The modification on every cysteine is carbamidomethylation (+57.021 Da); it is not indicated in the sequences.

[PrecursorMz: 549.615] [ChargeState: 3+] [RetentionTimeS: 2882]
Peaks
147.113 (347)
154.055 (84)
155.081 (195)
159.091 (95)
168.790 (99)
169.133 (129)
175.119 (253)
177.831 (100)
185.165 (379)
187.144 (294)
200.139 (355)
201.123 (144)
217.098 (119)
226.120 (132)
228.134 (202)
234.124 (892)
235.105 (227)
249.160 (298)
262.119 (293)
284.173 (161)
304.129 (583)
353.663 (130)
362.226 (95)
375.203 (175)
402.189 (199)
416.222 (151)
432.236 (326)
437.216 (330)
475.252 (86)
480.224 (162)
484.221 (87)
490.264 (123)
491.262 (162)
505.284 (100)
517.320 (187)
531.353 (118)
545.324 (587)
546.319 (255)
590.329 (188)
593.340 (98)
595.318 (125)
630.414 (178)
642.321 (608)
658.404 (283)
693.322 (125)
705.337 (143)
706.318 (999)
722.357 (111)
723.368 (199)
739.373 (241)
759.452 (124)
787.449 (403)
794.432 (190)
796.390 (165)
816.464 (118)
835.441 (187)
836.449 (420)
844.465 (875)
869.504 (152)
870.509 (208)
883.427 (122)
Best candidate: RFQLLEGPPETM[Oxidation]GR
Conf.: 99%
Alternative assignments: -
Formula: C71H115N21O22S
Matched intensity: 37%
Backbone bonds with an ion: 8 of 13
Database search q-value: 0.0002
Protein: Rab GDP dissociation inhibitor alpha (GDI1, P21856)
Organism: Bos taurus
Precursor neutral mass: 1645.823 Da
Stretches of unproven order: R1-Q3, P9-E10, T11-G13
Explained peaks: 175.119 y1+, 353.663 y6++, 402.189 y7++, 432.236 b3+, 480.224 y4+, 545.324 b4+, 630.414 a5+, 642.321 y6-CH4SO+, 658.404 b5+, 706.318 y6+, 739.373 y7-CH4SO+, 759.452 a6+, 787.449 b6+, 796.390 y8-CH4SO+, 844.465 b7+

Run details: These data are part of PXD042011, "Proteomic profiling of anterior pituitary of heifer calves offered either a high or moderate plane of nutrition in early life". The biological material was derived from Bos taurus. Conditions of this sample: material: anterior pituitary; time: 21 weeks of age. Proteins were cut into peptides with trypsin. Acquired on Q Exactive HF with HCD.